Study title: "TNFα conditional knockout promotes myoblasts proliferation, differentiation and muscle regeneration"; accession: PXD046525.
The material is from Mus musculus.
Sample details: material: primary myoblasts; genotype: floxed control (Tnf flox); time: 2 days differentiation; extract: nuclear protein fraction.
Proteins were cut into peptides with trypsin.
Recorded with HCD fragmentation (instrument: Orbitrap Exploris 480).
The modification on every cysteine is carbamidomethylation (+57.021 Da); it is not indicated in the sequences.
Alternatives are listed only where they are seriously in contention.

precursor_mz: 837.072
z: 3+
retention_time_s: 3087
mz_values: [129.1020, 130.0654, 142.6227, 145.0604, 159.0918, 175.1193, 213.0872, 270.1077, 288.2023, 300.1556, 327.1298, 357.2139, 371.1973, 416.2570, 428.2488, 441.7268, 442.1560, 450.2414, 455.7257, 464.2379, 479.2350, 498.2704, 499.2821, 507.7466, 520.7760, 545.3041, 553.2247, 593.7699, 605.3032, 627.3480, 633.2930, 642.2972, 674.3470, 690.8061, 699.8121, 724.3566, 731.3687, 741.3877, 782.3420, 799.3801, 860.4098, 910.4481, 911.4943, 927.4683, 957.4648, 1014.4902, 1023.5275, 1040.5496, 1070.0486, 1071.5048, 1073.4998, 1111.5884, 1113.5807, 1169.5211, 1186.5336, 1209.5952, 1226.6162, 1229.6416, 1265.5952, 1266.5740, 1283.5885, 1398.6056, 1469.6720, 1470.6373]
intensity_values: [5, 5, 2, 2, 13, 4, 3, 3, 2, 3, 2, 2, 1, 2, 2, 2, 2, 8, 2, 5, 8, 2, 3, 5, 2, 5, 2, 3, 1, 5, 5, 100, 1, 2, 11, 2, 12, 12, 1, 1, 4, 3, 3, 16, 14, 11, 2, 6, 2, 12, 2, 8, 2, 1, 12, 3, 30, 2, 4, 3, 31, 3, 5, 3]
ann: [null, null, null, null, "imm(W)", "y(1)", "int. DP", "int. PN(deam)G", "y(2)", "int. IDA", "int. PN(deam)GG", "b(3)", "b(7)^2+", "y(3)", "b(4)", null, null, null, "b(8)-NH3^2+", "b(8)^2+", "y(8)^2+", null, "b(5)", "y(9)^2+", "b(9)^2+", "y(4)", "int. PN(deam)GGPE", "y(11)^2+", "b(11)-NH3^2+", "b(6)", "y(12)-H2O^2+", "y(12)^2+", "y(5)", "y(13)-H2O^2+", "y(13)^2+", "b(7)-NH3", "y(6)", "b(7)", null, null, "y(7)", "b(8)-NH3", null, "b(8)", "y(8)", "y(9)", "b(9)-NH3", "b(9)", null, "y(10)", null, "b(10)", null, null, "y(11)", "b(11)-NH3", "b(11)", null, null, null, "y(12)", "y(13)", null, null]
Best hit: KIDAAQNWLADPN(deam)GGPEGEEQIR (secure)
Modified residues: deamidation on N13; Molecular formula: C107H165N31O39; Backbone bonds with an ion: 20 of 22; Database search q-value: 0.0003; From protein: Vinculin (Vcl, Q64727); Protein's organism: Mus musculus; Measured neutral mass: 2508.194 Da